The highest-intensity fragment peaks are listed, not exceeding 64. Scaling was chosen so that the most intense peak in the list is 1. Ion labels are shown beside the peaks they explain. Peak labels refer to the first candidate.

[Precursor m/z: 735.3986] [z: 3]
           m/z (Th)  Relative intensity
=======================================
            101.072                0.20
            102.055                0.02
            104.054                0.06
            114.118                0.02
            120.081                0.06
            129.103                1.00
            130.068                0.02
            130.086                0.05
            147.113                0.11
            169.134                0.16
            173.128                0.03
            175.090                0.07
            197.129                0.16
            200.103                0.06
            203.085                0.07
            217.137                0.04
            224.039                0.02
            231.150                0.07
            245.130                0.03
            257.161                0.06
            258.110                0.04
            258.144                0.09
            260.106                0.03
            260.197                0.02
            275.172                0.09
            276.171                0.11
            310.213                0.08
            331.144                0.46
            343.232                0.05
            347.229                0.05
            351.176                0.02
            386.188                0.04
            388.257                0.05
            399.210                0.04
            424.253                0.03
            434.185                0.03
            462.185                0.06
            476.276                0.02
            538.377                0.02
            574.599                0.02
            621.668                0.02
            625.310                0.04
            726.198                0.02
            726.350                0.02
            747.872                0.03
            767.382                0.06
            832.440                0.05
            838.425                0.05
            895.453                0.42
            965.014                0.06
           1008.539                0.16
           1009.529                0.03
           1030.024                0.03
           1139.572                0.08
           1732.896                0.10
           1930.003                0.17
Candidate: none found

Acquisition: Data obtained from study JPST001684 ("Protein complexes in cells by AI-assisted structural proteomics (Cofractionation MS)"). Sample organism: Bacillus subtilis subsp. subtilis str. 168. Sample conditions: strain: 168. The protease used was trypsin. Run on Q Exactive.